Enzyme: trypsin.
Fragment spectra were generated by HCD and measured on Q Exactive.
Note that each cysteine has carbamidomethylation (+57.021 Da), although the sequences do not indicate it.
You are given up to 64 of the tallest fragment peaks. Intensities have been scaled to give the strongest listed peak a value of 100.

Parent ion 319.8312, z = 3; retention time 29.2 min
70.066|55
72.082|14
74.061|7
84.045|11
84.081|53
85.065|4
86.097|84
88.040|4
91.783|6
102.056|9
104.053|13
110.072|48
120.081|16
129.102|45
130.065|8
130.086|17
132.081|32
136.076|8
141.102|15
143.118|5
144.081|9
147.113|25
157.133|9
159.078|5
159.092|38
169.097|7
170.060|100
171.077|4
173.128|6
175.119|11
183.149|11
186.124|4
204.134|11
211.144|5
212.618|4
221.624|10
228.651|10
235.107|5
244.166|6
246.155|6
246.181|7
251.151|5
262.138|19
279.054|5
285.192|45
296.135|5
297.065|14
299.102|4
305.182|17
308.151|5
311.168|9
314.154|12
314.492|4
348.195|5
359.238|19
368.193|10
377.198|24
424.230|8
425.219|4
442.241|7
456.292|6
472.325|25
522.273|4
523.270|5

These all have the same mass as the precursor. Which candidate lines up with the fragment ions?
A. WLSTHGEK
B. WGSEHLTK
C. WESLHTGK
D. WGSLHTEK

Best fit: C
Matched b and y ions stand at 2 for A, 2 for B, 6 for C and 3 for D.

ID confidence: 0.95
Peak labels: 147.113: y1 | 74.061: y1²⁺ | 204.134: y2 | 305.182: y3 | 442.241: y4 | 221.624: y4²⁺ | 129.102: y1-H2O | 130.086: y1-NH3 | 186.124: y2-H2O | 424.230: y4-H2O | 425.219: y4-NH3 | 212.618: y4-H2O²⁺ | 377.198: y7-H2O²⁺ | 314.154: precursor-NH3³⁺ | 296.135: internal-HTG | 84.045: imm. E-H2O | 84.081: imm. K-NH3 | 86.097: imm. L/I | 102.056: imm. E | 110.072: imm. H | 159.092: imm. W